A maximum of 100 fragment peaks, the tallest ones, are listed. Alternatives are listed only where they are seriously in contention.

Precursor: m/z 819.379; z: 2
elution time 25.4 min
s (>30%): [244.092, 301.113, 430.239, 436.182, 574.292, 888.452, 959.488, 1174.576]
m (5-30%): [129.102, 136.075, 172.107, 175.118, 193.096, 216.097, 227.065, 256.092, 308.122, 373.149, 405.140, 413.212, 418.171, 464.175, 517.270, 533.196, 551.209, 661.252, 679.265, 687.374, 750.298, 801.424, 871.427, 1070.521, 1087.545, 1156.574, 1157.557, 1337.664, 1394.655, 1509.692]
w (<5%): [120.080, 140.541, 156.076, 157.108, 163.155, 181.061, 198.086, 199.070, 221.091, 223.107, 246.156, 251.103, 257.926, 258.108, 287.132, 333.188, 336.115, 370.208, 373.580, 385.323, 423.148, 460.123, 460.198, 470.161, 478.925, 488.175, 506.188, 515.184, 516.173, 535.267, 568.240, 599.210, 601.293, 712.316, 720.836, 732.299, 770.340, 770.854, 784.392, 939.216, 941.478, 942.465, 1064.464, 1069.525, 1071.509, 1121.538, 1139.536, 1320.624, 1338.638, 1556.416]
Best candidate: [Carbamidomethyl]-ADGYSQASNLGSPSAR
ID confidence: high, 85%
PTMs: carbamidomethylation on the N-terminus; Molecular formula: C66H104N22O27; Calculated monoisotopic mass: 1636.7441 Da; Intensity explained: 85%; Taxon: Phaeodactylum tricornutum; Observed mass: 1636.743 Da; Order not fixed by the main ion series: none
Identified fragments:
imm. Y 136.075
y1-H2O 157.108
y1 175.118
internal GY-CO 193.096
a2 216.097
internal GY 221.091
internal YS-CO 223.107
b2 244.092
y2 246.156
internal YS 251.103
internal SQA 287.132
b3 301.113
internal GYS 308.122
y3 333.188
internal DGY 336.115
y4-NH3 413.212
internal DGYS 423.148
y4 430.239
a4 436.182
b4 464.175
y5 517.270
b5-H2O 533.196
y11-H2O++ 535.267
b5 551.209
y6 574.292
b6-H2O 661.252
b6 679.265
y7 687.374
b7-H2O 732.299
b7 750.298
y8-NH3 784.392
y8 801.424
y9-NH3 871.427
y9 888.452
y10-H2O 941.478
y10-NH3 942.465
y10 959.488
b10 1064.464
y11-H2O 1069.525
y11-NH3 1070.521
y11 1087.545
y12-H2O 1156.574
y12-NH3 1157.557
y12 1174.576
y13-NH3 1320.624
y14 1394.655
y15 1509.692

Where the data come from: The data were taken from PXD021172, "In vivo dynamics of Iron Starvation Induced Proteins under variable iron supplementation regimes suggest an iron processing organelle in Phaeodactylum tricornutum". Sampled organism(s): Phaeodactylum tricornutum. Recorded for this sample: material: cells. Proteolytic enzyme: trypsin. The peptides were measured on Q Exactive Plus.